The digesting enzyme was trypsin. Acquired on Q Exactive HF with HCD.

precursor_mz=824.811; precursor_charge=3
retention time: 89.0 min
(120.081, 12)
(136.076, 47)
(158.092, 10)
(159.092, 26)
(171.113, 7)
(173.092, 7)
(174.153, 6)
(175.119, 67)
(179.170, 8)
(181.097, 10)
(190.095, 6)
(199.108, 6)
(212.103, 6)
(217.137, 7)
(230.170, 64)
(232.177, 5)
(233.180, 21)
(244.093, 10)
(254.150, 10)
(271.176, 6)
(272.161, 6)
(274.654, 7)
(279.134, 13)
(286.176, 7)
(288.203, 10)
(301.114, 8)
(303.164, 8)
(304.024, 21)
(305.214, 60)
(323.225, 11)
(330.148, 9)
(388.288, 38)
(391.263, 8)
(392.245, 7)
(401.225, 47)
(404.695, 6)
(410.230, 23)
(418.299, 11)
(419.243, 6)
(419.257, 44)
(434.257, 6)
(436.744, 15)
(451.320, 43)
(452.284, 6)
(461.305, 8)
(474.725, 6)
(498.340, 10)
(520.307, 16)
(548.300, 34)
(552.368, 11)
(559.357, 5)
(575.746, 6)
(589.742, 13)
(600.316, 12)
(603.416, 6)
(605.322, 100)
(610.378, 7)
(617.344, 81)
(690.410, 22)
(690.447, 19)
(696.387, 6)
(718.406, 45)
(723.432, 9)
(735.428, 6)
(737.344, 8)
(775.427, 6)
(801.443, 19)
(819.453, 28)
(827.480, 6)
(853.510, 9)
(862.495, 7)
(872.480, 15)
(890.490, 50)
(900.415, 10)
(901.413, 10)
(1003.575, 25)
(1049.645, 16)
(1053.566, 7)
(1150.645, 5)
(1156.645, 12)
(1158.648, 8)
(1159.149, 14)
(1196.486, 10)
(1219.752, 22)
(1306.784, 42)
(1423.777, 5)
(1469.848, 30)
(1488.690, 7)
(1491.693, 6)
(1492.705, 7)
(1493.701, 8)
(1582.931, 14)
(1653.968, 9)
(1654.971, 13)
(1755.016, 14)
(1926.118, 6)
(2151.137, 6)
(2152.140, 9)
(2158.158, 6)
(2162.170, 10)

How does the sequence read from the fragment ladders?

A neutral mass of 2471.411 Da follows from the precursor at m/z 824.811 with charge 3+.

Reading the y ions from the C-terminus, with water plus a proton (19.018) as the start:
y1 175.119: +156.101 = R
y2 288.203: +113.084 = L/I
y3 419.243: +131.040 = M
y5 617.344: +198.101 = possibly P + T (order not shown)
y6 1049.645: +432.301 = K(+304.21)
y8 1219.752: +170.107 = possibly A + V, or G + L/I (order not shown)
y9 1306.784: +87.032 = S
y10 1469.848: +163.064 = Y
y11 1582.931: +113.083 = L/I
y12 1653.968: +71.037 = A
y13 1755.016: +101.048 = T
From the end of the y ladder to the whole peptide (MH+): 717.40 = a gap of unknown composition

b ions: N-terminus first, starting mass one proton (1.007):
b1 419.257: +418.250 = N with the terminal +304.21
b2 548.300: +129.043 = E
b3 605.322: +57.022 = G
b4 718.406: +113.084 = L/I
b5 819.453: +101.047 = T
b6 890.490: +71.037 = A
b7 1003.575: +113.085 = L/I
b? 1423.777: +420.202 = a gap of unknown composition

What the steps support is [TMTpro]-NEGLTALYS(170.107 Da)K[TMTpro](198.101 Da)MLR; they leave the rest open. Any L could be I.

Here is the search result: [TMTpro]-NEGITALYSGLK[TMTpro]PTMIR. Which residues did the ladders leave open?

- GL: calculated 170.106, observed 170.107
- PT: calculated 198.100, observed 198.101
Total: 2471.407 Da calculated, 2471.411 Da from the precursor.

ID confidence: high, 99%
Matched peaks:
mz,ion
175.119,y(1)
288.203,y(2)
419.243,y(3)
617.344,y(5)
1049.645,y(6)
1219.752,y(8)
610.378,y(8)^2
1306.784,y(9)
1469.848,y(10)
735.428,y(10)^2
1582.931,y(11)
1653.968,y(12)
827.480,y(12)^2
1755.016,y(13)
419.257,b(1)
548.300,b(2)
605.322,b(3)
718.406,b(4)
819.453,b(5)
890.490,b(6)
1003.575,b(7)
1423.777,b(11)
158.092,y(1)-17
271.176,y(2)-17
600.316,y(5)-17
801.443,b(5)-18
872.480,b(6)-18
391.263,a(1)
520.307,a(2)
690.410,a(4)
862.495,a(6)
171.113,int. GI
173.092,int. TA
181.097,int. PT-18
199.108,int. PT
254.150,int. GIT-18
272.161,int. GIT
286.176,int. ITA
330.148,int. PTM
603.416,int. GLK[TMTpro]
690.447,int. SGLK[TMTpro]
136.076,immonium Y
305.214,whole tag
1654.971,y(12) iso1